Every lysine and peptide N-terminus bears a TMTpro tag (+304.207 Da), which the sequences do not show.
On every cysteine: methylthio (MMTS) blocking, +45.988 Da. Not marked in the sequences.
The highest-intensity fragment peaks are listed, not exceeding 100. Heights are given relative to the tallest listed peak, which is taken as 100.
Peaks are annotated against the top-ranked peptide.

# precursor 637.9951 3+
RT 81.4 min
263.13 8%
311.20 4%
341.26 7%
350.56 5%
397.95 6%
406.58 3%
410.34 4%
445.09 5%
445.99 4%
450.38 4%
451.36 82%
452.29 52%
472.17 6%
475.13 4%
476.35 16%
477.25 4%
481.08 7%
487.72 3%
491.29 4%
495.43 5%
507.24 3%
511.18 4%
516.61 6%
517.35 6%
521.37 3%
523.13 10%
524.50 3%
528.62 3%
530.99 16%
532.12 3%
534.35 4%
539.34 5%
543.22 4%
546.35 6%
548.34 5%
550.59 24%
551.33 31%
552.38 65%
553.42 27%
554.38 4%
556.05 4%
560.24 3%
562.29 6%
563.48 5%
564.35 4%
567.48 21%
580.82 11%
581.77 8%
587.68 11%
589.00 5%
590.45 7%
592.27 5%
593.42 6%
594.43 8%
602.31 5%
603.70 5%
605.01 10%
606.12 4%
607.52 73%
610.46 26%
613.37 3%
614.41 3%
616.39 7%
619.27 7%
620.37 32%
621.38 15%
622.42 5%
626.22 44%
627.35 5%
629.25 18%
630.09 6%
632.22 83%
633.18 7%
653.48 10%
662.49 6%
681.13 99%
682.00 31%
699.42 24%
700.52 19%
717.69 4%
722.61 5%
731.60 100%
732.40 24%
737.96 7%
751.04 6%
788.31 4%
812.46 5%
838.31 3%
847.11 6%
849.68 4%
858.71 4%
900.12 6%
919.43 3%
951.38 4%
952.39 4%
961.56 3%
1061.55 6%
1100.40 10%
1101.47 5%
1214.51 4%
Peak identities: 451.36 is y1 +K, 552.38 is y2 +T, 699.42 is y3 +F, 812.46 is y4 +L, 961.56 is y5 +C, 507.24 is b2 +SD, 594.43 is b3 +S, 838.31 is b5 +ED, 951.38 is b6 +I, 476.35 is b6^2, 1100.40 is b7 +C, 550.59 is b7^2, 607.52 is b8^2 +L, 681.13 is b9^2 +F, 731.60 is b10^2 +T, 632.22 is prec-H2O^3, 553.42 is y2 isotope, 1101.47 is b7 isotope
Best hit: SDSEDICLFTK, 0.99
Molecular formula: C70[13C]14H136N14[15N]4O27S2; Calculated mass: 1910.9615 Da; Precursor mass error: +1.0 ppm; Share of listed intensity explained: 48%; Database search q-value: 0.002; Protein match: Ribosomal L1 domain-containing protein 1 (RSL1D1, O76021); Protein positions: 90-100; Protein's organism: Homo sapiens; Measured neutral mass: 1910.963 Da; Residues the ladder does not order: S1-D2, E4-D5

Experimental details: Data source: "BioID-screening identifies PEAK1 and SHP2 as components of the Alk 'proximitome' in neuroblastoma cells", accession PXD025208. The sample was sourced from Homo sapiens. The study used BioID proximity labelling to identify proteins near the receptor tyrosine kinase ALK in neuroblastoma cells. Cells expressing inducible ALK-BirA* fusions were stimulated with ALKAL ligands with or without the ALK inhibitor lorlatinib. Biotinylated proteins were pulled down and quantified by TMT multiplexing. Peptides were produced with trypsin as the protease. Data were collected with CID fragmentation on Orbitrap Fusion Lumos. Low-resolution MS/MS; allow 0.5 m/z on fragment masses.